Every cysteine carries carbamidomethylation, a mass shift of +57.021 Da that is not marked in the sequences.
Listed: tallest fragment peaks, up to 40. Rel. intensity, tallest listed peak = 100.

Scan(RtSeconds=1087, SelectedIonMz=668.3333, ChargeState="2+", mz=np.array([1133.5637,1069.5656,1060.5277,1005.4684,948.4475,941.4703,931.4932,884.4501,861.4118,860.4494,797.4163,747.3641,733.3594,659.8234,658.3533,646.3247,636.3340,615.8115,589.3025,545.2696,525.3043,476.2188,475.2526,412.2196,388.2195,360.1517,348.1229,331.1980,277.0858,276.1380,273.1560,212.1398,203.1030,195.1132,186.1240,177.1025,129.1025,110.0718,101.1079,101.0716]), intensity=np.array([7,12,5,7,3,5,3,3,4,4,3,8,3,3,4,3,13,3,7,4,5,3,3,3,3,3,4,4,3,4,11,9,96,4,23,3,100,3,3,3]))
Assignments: 203.10 = y2; 186.12 = GK internal; 636.33 = parent-CH4SO++; 1069.57 = b11-CH4SO; 273.16 = SGK internal; 212.14 = b2-CH4SO; 747.36 = y8; 1133.56 = b11; 1005.47 = b10; 589.30 = b5; 1060.53 = y11; 941.47 = b10-CH4SO; 525.30 = b5-CH4SO; 348.12 = M(+15.99)EA internal; 276.14 = b2; 860.45 = y9; 861.41 = b8; 331.20 = y3; 948.45 = b9; 475.25 = y5; 360.15 = GSQS internal; 797.42 = b8-CH4SO; 476.22 = b4; 277.09 = M(+15.99)E internal; 101.11 = a1; 101.07 = Q immonium; 659.82 = parent-NH3++; 931.49 = y10; 884.45 = b9-CH4SO; 412.22 = b4-CH4SO; 388.22 = y4; 615.81 = b12++; 646.32 = b6; 733.36 = b7
Leading candidate: KM(+15.99)EALGSQSGKPS [almost certain]
Precursor mass error: +1.5 ppm
Explained intensity: 70%
Cleavages seen: 11 of 12
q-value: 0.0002
Measured neutral mass: 1334.652 Da

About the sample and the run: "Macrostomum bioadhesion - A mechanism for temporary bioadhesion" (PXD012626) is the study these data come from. The sample comes from Macrostomum lignano. Sample details: strain: DV1; material: tail tissue; extract: deglycosylated. Proteins were cut into peptides with Lys-N. Fragment spectra were generated by HCD and measured on Q Exactive.